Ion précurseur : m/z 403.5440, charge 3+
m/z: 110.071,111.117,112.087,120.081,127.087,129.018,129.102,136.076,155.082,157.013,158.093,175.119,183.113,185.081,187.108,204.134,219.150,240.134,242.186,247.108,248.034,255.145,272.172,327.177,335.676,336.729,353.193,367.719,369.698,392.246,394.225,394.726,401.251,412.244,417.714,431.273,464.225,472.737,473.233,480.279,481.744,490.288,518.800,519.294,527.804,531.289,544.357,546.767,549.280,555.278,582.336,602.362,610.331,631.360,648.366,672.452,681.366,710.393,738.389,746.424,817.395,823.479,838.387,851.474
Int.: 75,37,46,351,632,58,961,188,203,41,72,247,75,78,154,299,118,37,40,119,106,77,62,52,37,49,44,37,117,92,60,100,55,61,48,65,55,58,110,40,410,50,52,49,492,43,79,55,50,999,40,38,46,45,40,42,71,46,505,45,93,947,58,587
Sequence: VFQERNYPR
Confidence: 99%
Modifications: none
Molecular formula: C54H81N17O15
Precursor mass error: +0.3 ppm
Explained intensity: 30%
Bond coverage: 7 of 8
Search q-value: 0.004
From protein: Homeodomain-interacting protein kinase 3 (HIPK3, Q9H422)
Protein positions: 34-42
Measured neutral mass: 1207.610 Da
Residues the ladder does not order: N6-Y7
Assigned peaks: 112.087 is imm(R-NH3); 120.081 is imm(F); 136.076 is imm(Y); 158.093 is y1-NH3+; 175.119 is y1+; 219.150 is a2+; 255.145 is y2-NH3+; 272.172 is y2+; 353.193 is y5++; 417.714 is y6++; 472.737 is y7-H2O++; 473.233 is y7-NH3++; 481.744 is y7++; 546.767 is y8-NH3++; 549.280 is y4+; 555.278 is y8++; 817.395 is y6-NH3+

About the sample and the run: Sample organism: Homo sapiens. The sample: extract: HLA-I bound peptides (immunoprecipitation). These are peptides measured without any protease digest. Instrument = Orbitrap Fusion Lumos; fragmentation = HCD.